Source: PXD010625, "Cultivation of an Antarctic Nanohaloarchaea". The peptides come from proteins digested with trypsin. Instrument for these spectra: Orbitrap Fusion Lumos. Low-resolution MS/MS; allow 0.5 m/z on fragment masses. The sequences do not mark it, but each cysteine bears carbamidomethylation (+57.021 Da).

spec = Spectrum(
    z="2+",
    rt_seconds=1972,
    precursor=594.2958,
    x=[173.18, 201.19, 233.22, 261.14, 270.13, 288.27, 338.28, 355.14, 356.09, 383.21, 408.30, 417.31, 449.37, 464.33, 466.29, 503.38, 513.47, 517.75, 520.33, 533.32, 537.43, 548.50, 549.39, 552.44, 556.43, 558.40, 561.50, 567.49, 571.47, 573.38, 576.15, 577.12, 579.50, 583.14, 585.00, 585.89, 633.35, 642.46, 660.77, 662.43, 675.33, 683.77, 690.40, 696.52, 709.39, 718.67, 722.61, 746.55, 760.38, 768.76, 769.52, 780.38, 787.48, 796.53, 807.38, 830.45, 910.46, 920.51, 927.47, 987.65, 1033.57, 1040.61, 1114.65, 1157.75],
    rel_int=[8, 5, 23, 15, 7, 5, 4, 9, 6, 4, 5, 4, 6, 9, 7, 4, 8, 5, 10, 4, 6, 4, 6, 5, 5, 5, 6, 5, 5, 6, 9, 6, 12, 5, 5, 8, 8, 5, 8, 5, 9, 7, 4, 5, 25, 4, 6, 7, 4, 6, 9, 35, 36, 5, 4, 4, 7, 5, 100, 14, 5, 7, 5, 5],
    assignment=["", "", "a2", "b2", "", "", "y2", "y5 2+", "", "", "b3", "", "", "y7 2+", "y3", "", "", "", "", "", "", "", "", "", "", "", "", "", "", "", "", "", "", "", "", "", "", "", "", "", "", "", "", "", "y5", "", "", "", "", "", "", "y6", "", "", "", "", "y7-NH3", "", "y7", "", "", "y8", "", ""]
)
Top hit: FLFANEQYR
How sure: confident, 99%
Also possible: none
Elemental formula: C56H78N14O15
Theoretical neutral mass: 1186.5771 Da
Mass error: -0.1 ppm
Share of listed intensity explained: 42%
Bonds covered: 6 of 8
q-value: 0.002
Precursor neutral mass: 1186.577 Da
Residues the ladder does not order: N5-E6, Y8-R9